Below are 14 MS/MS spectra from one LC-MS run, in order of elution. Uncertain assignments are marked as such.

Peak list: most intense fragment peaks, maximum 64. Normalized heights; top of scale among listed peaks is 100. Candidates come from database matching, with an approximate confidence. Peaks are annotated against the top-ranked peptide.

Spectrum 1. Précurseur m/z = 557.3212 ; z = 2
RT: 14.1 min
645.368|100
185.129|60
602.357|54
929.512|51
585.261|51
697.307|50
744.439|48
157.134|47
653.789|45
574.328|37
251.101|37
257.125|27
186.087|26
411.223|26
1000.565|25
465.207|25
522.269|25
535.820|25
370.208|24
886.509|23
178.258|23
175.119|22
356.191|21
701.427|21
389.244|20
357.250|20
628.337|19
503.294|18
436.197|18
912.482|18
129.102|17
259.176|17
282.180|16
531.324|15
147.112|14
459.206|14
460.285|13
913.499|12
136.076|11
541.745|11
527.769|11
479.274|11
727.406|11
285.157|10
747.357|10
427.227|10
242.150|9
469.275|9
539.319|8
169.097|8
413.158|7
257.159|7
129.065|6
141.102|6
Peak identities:
147.11: y1
503.29: y4
574.33: y5
645.37: y6
744.44: y7
929.51: y9
1000.57: y10
185.13: b2
242.15: b3
370.21: b4
469.28: b5
129.10: y1-H2O
628.34: y6-NH3
727.41: y7-NH3
912.48: y9-NH3
157.13: a2
257.13: internal AGQ
285.16: internal GQV
356.19: internal AGQV
Possible peptides:
* IAGQVAAANK(carb)K - 0.85
* something unlisted - 0.15
Matched intensity: 45% | Source protein: Small ribosomal subunit protein eS19 (Rps19, Q9CZX8) | Position in protein: 134-144

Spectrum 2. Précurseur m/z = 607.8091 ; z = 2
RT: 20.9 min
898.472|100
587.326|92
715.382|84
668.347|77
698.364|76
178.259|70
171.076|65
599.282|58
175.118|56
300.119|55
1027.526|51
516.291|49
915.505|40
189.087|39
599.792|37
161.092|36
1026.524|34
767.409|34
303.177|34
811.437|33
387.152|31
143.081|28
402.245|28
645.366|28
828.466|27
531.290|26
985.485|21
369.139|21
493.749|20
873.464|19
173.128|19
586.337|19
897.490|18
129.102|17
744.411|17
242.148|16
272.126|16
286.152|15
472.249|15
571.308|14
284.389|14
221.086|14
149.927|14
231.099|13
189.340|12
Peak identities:
175.12: y1
303.18: y2
402.25: y3
516.29: y4
587.33: y5
715.38: y6
828.47: y7
915.51: y8
1026.52: y9
189.09: b2
300.12: b3
387.15: b4
286.15: y2-NH3
698.36: y6-NH3
811.44: y7-NH3
897.49: y8-H2O
898.47: y8-NH3
171.08: b2-H2O
369.14: b4-H2O
161.09: a2
272.13: a3
242.15: internal LQ
Possible peptides:
* STE(-h2o)SLQANVQR - 0.60
* STES(-h2o)LQANVQR - 0.25
* something unlisted - 0.15
Source protein: Large ribosomal subunit protein eL13 (Rpl13, P47963) | Position in protein: 106-116

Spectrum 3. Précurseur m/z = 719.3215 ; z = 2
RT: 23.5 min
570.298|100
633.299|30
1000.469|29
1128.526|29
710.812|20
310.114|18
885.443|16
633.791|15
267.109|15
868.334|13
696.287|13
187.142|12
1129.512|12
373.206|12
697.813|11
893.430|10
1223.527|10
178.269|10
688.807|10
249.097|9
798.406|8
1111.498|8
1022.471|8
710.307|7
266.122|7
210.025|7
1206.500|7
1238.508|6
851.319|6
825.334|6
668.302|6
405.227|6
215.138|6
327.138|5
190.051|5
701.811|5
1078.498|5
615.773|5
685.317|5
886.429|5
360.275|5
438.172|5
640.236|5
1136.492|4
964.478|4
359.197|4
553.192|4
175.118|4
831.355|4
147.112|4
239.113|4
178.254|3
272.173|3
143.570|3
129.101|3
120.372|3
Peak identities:
175.12: y1
272.17: y2
359.20: y3
570.30: y5
685.32: y6
798.41: y7
885.44: y8
1000.47: y9
1128.53: y10
633.30: y11²⁺
310.11: b2
438.17: b3
553.19: b4
640.24: b5
868.33: b7
668.30: y6-NH3
1111.50: y10-NH3
851.32: b7-NH3
710.31: parent-H2O²⁺
710.81: parent-NH3²⁺
266.12: internal HQ
Possible peptides:
* (carb)-EHQDSLDPNSPR - 0.85
* something unlisted - 0.15
Matched intensity: 56% | Source protein: Cytochrome P450 2F2 (Cyp2f2, P33267) | Position in protein: 251-262

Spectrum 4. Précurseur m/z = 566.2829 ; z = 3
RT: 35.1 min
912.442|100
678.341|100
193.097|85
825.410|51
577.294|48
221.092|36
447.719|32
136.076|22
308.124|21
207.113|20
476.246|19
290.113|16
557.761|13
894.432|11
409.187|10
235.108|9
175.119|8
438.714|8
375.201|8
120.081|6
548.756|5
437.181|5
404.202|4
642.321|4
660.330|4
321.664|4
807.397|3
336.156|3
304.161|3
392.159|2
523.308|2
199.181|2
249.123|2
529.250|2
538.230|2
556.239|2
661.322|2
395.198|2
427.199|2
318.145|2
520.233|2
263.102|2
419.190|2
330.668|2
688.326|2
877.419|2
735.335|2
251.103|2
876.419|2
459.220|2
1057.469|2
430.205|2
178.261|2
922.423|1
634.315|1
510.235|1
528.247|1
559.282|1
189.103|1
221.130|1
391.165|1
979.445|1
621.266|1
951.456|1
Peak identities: none
Possible peptides: no reliable match

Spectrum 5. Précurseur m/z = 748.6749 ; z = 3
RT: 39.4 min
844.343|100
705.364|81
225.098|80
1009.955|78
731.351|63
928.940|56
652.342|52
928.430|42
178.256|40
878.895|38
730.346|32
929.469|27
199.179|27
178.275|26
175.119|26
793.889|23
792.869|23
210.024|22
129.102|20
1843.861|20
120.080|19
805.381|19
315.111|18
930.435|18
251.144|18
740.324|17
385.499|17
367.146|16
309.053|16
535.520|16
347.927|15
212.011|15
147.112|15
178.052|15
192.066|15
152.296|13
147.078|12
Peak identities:
175.12: y1
792.87: y13²⁺
878.90: y15²⁺
928.43: y16²⁺
1009.96: y17²⁺
225.10: b2
928.94: y16²⁺ 13C
Possible peptides:
* SHYVGDGRDC(cam)EPEQLPLDR picked at isotope +1 - 0.90
Matched intensity: 30% | Source protein: Stabilin-2 (Stab2, Q8R4U0) | Position in protein: 2163-2181

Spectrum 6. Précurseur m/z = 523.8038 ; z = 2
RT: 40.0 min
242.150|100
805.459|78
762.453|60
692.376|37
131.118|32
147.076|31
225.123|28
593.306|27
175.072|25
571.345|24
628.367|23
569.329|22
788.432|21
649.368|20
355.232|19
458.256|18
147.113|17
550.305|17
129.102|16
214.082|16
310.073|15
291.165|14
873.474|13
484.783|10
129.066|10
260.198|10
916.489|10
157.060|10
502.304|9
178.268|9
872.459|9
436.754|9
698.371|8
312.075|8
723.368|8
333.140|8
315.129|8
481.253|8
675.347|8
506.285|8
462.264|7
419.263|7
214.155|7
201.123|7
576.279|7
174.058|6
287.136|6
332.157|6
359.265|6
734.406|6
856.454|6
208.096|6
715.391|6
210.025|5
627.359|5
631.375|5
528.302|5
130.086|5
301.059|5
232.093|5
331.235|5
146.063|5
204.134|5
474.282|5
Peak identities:
147.11: y1
204.13: y2
291.17: y3
462.26: y4
593.31: y5
692.38: y6
805.46: y7
242.15: b2
355.23: b3
129.10: y1-H2O
130.09: y1-NH3
576.28: y5-NH3
675.35: y6-NH3
788.43: y7-NH3
916.49: y8-NH3
458.26: y8-H2O²⁺
225.12: b2-NH3
214.16: a2
Possible peptides:
* LQLVMK(carb)SGK - 0.90
Matched intensity: 44% | Source protein: Large ribosomal subunit protein eL30 (Rpl30, P62889) | Position in protein: 18-26

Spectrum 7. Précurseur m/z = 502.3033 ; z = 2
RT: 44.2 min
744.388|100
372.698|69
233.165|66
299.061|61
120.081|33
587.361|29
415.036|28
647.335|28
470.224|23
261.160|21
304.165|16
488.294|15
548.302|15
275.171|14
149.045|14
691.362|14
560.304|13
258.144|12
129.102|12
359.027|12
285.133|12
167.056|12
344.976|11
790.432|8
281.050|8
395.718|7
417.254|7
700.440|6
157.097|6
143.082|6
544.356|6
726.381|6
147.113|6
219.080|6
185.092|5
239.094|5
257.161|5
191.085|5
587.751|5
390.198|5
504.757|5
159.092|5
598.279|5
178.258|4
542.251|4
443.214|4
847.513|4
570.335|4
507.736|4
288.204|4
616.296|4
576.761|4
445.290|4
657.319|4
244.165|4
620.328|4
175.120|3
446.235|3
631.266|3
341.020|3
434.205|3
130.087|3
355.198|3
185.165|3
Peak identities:
175.12: y1
488.29: y4
700.44: y6
847.51: y7
157.10: b2
304.17: b3
417.25: b4
587.36: b6
570.34: y5-NH3
129.10: a2
120.08: immonium F
Possible peptides:
* GVFIVAAK(carb)R - 0.75
* something unlisted - 0.25

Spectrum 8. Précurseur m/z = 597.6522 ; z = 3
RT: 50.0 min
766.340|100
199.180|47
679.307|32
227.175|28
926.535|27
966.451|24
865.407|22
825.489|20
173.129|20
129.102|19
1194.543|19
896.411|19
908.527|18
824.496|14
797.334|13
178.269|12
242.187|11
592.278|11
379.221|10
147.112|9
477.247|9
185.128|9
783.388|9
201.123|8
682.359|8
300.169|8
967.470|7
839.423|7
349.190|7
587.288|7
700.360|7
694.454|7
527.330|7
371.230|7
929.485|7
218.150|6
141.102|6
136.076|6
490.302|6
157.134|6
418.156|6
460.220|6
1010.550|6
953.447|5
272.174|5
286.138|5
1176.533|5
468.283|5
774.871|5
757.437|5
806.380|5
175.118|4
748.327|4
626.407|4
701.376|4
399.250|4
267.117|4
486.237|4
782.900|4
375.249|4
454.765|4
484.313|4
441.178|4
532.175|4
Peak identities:
147.11: y1
218.15: y2
349.19: y3
477.25: y4
592.28: y5
679.31: y6
766.34: y7
865.41: y8
966.45: y9
1194.54: y11
839.42: y15²⁺
227.18: b2
694.45: b6
825.49: b7
926.54: b8
129.10: y1-H2O
201.12: y2-NH3
460.22: y4-NH3
748.33: y7-H2O
1176.53: y11-H2O
908.53: b8-H2O
454.77: b8-H2O²⁺
199.18: a2
242.19: internal LK
371.23: internal LKE
418.16: internal SSDQ
468.28: internal LKEP
484.31: internal LLKE
486.24: internal KEPM
Possible peptides:
* LLLKEPMTVSSDQMAK - 0.99
Matched intensity: 65% | Source protein: Carbonic anhydrase 3 (Ca3, P16015) | Position in protein: 209-224 | Specificity: one end was not made by the enzyme

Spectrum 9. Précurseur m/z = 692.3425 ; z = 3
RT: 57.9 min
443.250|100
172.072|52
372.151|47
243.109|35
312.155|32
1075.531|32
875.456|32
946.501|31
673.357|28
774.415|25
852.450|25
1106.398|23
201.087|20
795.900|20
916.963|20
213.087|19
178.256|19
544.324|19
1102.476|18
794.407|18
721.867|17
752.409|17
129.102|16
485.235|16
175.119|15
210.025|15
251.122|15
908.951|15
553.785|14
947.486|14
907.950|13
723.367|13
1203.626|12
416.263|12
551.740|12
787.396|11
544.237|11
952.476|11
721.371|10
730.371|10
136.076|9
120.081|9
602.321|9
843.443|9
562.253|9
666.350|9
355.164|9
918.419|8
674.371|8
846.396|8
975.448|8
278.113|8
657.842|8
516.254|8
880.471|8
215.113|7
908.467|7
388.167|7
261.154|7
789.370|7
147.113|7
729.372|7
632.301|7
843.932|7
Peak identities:
175.12: y1
416.26: y3
544.32: y4
673.36: y5
774.42: y6
875.46: y7
946.50: y8
1075.53: y9
1203.63: y10
602.32: y10²⁺
666.35: y11²⁺
730.37: y12²⁺
795.90: y13²⁺
852.45: y14²⁺
916.96: y15²⁺
952.48: y16²⁺
172.07: b2
243.11: b3
372.15: b4
485.24: b5
657.84: y11-NH3²⁺
721.37: y12-H2O²⁺
721.87: y12-NH3²⁺
787.40: y13-NH3²⁺
843.44: y14-H2O²⁺
843.93: y14-NH3²⁺
907.95: y15-H2O²⁺
908.47: y15-NH3²⁺
215.11: a3
201.09: internal AE
388.17: internal MQQ
Possible peptides:
* (carb)-GAAELMQQKEATTEQQLR - 0.90
Matched intensity: 54% | Source protein: Betaine--homocysteine S-methyltransferase 1 (Bhmt, O35490) | Position in protein: 378-395

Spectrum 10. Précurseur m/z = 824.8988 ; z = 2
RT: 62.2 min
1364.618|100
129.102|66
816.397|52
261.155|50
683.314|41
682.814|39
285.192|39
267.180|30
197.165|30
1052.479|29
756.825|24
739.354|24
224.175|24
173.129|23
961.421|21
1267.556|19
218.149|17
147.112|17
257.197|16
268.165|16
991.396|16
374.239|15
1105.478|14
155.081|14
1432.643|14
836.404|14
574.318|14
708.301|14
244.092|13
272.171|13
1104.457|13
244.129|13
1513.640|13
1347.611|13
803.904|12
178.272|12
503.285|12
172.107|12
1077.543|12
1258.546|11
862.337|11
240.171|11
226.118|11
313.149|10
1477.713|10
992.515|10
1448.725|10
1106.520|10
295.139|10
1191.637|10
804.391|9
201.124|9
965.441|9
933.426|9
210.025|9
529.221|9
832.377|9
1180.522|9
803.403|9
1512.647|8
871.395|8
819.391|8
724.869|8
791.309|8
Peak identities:
147.11: y1
261.16: y2
374.24: y3
503.29: y4
574.32: y5
836.40: y7
965.44: y8
1052.48: y9
1180.52: y10
1267.56: y11
1364.62: y12
682.81: y12²⁺
1477.71: y13
739.35: y13²⁺
172.11: b1
285.19: b2
129.10: y1-H2O
244.13: y2-NH3
267.18: b2-H2O
268.17: b2-NH3
1258.55: b11-NH3
257.20: a2
816.40: parent-NH3²⁺
295.14: internal PSQ-H2O
313.15: internal PSQ
529.22: internal PSQSE
683.31: y12²⁺ 13C
Possible peptides:
* (carb)-KLPSQSEMMAEINK - 0.80
* K(carb)LPSQSEMMAEINK - 0.10
Source protein: Flavin-containing monooxygenase 5 (Fmo5, P97872) | Position in protein: 398-411

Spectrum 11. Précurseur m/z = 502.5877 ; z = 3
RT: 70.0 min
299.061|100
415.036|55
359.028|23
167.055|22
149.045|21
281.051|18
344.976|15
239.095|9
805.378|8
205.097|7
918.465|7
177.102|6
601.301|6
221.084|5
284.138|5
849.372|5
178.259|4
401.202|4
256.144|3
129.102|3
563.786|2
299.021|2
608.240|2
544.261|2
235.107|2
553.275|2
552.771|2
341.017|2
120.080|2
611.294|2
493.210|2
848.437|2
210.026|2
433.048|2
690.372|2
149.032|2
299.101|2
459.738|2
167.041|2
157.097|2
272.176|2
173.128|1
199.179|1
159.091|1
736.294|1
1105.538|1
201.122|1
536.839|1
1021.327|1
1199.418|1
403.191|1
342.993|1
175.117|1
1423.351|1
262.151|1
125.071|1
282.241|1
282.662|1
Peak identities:
175.12: y1
611.29: y5
805.38: y7
403.19: y7²⁺
918.47: y8
459.74: y8²⁺
552.77: y9²⁺
601.30: y10²⁺
401.20: y10³⁺
205.10: b2
544.26: y9-NH3²⁺
177.10: a2
120.08: immonium F
159.09: immonium W
553.28: y9²⁺ 13C
Possible peptides:
* GFVPWLGHSMAFR picked at isotope +1 - 0.90
Matched intensity: 14% | Source protein: 7-alpha-hydroxycholest-4-en-3-one 12-alpha-hydroxylase (Cyp8b1, O88962) | Position in protein: 37-49

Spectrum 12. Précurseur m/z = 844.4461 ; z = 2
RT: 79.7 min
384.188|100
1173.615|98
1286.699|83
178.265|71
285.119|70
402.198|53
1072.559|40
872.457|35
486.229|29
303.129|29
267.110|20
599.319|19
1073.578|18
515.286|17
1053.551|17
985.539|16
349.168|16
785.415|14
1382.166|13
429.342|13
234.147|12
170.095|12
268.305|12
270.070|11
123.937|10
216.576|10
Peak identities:
234.15: y2
349.17: y3
486.23: y4
599.32: y5
785.42: y7
872.46: y8
985.54: y9
1072.56: y10
1173.62: y11
1286.70: y12
303.13: b3
402.20: b4
515.29: b5
285.12: b3-H2O
384.19: b4-H2O
Possible peptides:
* (carb)-GTTVITSLSSVLHDSK - 0.90
Matched intensity: 75% | Source protein: Cytochrome P450 2C29 (Cyp2c29, Q64458) | Position in protein: 384-399

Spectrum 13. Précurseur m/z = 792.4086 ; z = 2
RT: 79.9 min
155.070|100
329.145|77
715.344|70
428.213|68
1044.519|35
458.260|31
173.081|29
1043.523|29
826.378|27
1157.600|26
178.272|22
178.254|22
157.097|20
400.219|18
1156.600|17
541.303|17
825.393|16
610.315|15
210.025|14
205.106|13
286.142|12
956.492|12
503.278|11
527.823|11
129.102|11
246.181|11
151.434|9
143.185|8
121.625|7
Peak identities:
246.18: y2
458.26: y4
715.34: y6
956.49: y8
1043.52: y9
1156.60: y10
157.10: b1
329.15: b3
428.21: b4
541.30: b5
825.39: y7-H2O
826.38: y7-NH3
610.32: b6-H2O
129.10: a1
400.22: a4
1044.52: y9 13C
Possible peptides:
* (carb)-LGDVISIQPC(cam)PDVK - 0.90
Matched intensity: 62% | Source protein: Transitional endoplasmic reticulum ATPase (Vcp, Q01853) | Position in protein: 96-109

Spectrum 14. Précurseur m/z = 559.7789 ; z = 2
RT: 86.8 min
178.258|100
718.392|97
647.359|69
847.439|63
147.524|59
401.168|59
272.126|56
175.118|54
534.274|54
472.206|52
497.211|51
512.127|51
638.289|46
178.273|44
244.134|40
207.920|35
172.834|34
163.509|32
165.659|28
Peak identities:
175.12: y1
534.27: y4
647.36: y5
718.39: y6
847.44: y7
272.13: b2
401.17: b3
472.21: b4
Possible peptides:
* (carb)-DLEALMLDR - 0.90
Matched intensity: 49% | Source protein: Phosphoglucomutase-1 (Pgm1, Q9D0F9) | Position in protein: 444-452

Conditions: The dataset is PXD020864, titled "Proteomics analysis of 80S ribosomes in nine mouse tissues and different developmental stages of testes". The sample was prepared from Mus musculus. Experimental condition: material: liver; time: adult; extract: 80S ribosome (monosome) proteins. The sample was digested using trypsin. The mass spectrometer used was Orbitrap Fusion Lumos, with HCD as the fragmentation method.